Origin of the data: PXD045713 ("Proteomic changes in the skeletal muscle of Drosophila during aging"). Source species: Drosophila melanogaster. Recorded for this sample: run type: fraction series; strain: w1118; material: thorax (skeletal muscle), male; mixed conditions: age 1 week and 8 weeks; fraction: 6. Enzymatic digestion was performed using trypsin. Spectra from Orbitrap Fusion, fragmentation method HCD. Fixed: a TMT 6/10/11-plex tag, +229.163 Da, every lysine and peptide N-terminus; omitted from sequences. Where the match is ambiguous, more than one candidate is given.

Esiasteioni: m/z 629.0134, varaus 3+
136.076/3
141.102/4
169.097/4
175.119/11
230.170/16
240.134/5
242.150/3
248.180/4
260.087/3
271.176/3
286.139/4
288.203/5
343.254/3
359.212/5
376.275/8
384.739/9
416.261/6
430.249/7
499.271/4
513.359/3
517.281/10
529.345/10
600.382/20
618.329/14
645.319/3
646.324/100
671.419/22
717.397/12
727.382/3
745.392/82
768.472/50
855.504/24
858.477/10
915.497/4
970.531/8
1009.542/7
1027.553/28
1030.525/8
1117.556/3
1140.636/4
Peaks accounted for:
141.102 int PA-CO
169.097 int PA
175.119 y1
230.170 cleaved tag
240.134 int PAA
242.150 int LQ
260.087 int GDS
271.176 y2-NH3
286.139 int IGD
288.203 y2
359.212 b1
384.739 y7(2+)
416.261 y3
430.249 b2
499.271 b3-H2O
517.281 b3
529.345 y4
600.382 y5
618.329 a4
646.324 b4
671.419 y6
717.397 a5
727.382 b5-H2O
745.392 b5
768.472 y7
855.504 y8
858.477 b6
915.497 b7
970.531 y9
1009.542 y10-H2O
1027.553 y10
1030.525 b8
1117.556 b9
1140.636 y11
Putative peptide: EASEVIGDSPAALQLR
Probability: 99%
Alternatives: n/a
Chemical formula: C78[13C]4H138N21[15N]O28
Calculated monoisotopic mass: 1884.0155 Da
Precursor mass error: +1.5 ppm
Intensity explained: 96%
Bonds covered: 15 of 15
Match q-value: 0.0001